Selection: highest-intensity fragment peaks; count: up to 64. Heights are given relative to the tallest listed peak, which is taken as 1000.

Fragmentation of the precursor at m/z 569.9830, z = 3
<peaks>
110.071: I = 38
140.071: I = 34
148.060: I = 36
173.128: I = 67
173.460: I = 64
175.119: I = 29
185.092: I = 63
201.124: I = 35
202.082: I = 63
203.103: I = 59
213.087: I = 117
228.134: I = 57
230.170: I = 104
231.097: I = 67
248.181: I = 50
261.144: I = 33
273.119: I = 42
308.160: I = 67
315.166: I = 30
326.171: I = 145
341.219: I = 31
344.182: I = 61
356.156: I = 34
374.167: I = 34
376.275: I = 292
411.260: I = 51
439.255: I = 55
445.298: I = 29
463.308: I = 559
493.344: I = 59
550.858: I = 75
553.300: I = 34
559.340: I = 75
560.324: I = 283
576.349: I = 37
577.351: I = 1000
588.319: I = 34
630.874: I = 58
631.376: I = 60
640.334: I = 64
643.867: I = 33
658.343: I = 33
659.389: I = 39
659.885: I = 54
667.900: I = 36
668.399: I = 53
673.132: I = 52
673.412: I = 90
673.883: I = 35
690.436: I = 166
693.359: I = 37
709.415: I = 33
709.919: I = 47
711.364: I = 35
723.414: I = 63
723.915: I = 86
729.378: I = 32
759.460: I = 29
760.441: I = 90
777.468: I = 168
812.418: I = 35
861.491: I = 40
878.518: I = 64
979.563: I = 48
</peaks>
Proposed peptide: ETLLNSATTSLNSK(+229.16) (99%)
PTMs: a TMT 6/10/11-plex tag on K14
Error: +1.1 ppm
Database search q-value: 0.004
Species: Homo sapiens
Order not shown by the fragments: E1-T2, L4-S6
Annotated peaks: 173.13 is int(SL-CO), 201.12 is int(SL), 202.08 is int(NS), 203.10 is a2, 213.09 is b2-H2O, 228.13 is int(LN), 230.17 is whole tag, 231.10 is b2, 273.12 is int(NSA), 315.17 is int(LNS), 326.17 is b3-H2O, 341.22 is int(LLN), 344.18 is b3, 374.17 is int(NSAT), 376.28 is y1, 439.26 is b4-H2O, 445.30 is y2-H2O, 463.31 is y2, 553.30 is b5-H2O, 559.34 is y3-H2O, 560.32 is y3-NH3, 577.35 is y3, 640.33 is b6-H2O, 658.34 is b6, 673.41 is y4-NH3, 673.88 is y11-H2O²⁺, 690.44 is y4, 711.36 is b7-H2O, 729.38 is b7, 759.46 is y5-H2O, 760.44 is y5-NH3, 777.47 is y5, 812.42 is b8-H2O, 861.49 is y6-NH3, 878.52 is y6, 979.56 is y7

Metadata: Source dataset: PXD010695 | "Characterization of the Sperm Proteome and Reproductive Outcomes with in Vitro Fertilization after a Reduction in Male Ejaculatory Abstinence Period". The sample analysed here came from Homo sapiens. Sample details: material: sperm from semen; clinical group: normal. The digestion used trypsin. Spectra from Orbitrap Fusion, fragmentation method HCD.